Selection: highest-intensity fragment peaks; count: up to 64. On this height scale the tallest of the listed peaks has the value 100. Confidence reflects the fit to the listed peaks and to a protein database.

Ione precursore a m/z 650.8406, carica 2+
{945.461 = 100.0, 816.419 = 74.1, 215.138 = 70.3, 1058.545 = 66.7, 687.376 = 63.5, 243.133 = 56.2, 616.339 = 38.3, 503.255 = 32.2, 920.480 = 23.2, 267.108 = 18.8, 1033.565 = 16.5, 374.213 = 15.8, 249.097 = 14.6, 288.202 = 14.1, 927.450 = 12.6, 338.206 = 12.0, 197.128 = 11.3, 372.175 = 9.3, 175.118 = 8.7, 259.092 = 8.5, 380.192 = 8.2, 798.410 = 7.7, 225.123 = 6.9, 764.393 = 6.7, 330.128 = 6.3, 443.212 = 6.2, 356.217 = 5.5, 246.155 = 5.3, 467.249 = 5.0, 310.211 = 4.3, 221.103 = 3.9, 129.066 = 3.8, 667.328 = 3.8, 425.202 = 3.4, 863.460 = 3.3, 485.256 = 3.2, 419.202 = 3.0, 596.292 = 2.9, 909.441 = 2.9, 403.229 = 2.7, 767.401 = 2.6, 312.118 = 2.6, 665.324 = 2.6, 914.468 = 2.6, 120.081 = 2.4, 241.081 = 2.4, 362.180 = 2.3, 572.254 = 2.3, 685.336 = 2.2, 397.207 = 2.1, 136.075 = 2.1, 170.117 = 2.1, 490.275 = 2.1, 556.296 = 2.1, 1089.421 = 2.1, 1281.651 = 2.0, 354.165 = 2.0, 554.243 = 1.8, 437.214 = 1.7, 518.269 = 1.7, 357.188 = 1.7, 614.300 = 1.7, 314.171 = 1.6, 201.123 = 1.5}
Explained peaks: 945.461 -> y8 | 816.419 -> y7 | 215.138 -> a2 | 1058.545 -> y9 | 687.376 -> y6 | 243.133 -> b2 | 616.339 -> y5 | 503.255 -> y4 | 374.213 -> y3 | 338.206 -> b3-H2O | 372.175 -> internal-IEE | 175.118 -> y1 | 259.092 -> internal-EE | 225.123 -> b2-H2O | 330.128 -> internal-EEA | 443.212 -> internal-IEEA | 356.217 -> b3 | 246.155 -> y2 | 467.249 -> b4-H2O | 667.328 -> b6-H2O | 485.256 -> b4 | 596.292 -> b5-H2O | 312.118 -> internal-EEA-H2O | 241.081 -> internal-EE-H2O | 685.336 -> b6 | 354.165 -> internal-IEE-H2O | 357.188 -> y3-NH3 | 614.300 -> b5 | 314.171 -> internal-EAL
Match: EIIEEALEQAR (99%)
PTMs: none
Theoretical neutral mass: 1299.6670 Da
Mass error: -0.3 ppm
Matched intensity: 76%
Bond coverage: 9 of 10
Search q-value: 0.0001
Measured neutral mass: 1299.667 Da
Order taken from the database: E1-I2

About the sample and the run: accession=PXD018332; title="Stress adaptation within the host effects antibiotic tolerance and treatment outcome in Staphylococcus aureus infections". Biological source: Staphylococcus aureus. The protease used was trypsin. Measurements were performed with Q Exactive as the instrument.